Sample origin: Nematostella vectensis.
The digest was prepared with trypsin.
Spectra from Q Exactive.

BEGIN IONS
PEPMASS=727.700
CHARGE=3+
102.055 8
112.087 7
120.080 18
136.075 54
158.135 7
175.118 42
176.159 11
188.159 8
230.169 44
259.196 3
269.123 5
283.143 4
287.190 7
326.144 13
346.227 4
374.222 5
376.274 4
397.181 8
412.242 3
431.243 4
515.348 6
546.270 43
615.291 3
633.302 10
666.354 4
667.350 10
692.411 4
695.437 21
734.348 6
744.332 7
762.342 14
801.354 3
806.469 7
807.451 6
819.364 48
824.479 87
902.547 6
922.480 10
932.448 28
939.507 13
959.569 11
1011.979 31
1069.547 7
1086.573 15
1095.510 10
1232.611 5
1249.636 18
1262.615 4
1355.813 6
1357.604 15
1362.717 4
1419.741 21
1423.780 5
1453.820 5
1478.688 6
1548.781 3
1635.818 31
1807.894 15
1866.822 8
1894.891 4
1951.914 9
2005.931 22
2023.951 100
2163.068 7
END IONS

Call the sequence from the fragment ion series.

A neutral mass of 2180.078 Da follows from the precursor at m/z 727.700 with charge 3+.

y fragments, read from the C-terminus, starting with one water and one proton (19.018):
y1 175.118: +156.100 = R
y3 695.437: +520.319 = a gap that could be K(+229.16) + Y
y4 824.479: +129.042 = E
y5 939.507: +115.028 = D
y6 1086.573: +147.066 = F
y7 1249.636: +163.063 = Y
y8 1362.717: +113.081 = L/I
y9 1419.741: +57.024 = G
y10 1548.781: +129.040 = E
y11 1635.818: +87.037 = S
y? 1894.891: +259.073 = residues not identified by this step
Subtract the last y ion from the whole peptide (MH+): 286.19 = G with the terminal +229.16

From a start of one proton (1.007), the b ions read from the N-terminal end:
b1 287.190: +286.183 = G with the terminal +229.16
b2 374.222: +87.032 = S
b3 431.243: +57.021 = G
b4 546.270: +115.027 = D
b5 633.302: +87.032 = S
b6 762.342: +129.040 = E
b7 819.364: +57.022 = G
b8 932.448: +113.084 = L/I
b9 1095.510: +163.062 = Y
b11 1357.604: +262.094 = a gap that could be D + F, or M + M

Reading, N- to C-terminus: [TMT6plex]-GSGDSEGLYFDE[gap 520.319]R (unresolved stretches are given as masses). Mass does not tell L from I, so L stands for either.

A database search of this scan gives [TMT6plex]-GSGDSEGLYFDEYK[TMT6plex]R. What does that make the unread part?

YK[TMT6plex] weighs 520.321, for the gap of 520.319.
Total: 2180.079 Da calculated, 2180.078 Da from the precursor.

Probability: 0.99
Peak annotations:
  824.48 y4
  136.08 Imm-Y
  819.36 b7
  230.17 cleaved tag
  546.27 b4
  175.12 y1
  1635.82 y11
  932.45 b8
  1419.74 y9
  695.44 y3
  1249.64 y7
  120.08 Imm-F
  1357.60 b11
  1086.57 y6
  762.34 b6
  939.51 y5
  633.30 b5
  1095.51 b9
  922.48 y5-17
  102.06 Imm-E
  287.19 b1
  1069.55 y6-17
  806.47 y4-18
  112.09 Imm-R-17
  744.33 b6-18
  734.35 a6
  515.35 y2-17
  807.45 y4-17
  374.22 b2
  1232.61 y7-17
  1362.72 y8
  431.24 b3
  346.23 a2
  1894.89 y14
  1548.78 y10
  615.29 b5-18
  801.35 b7-18
  259.20 a1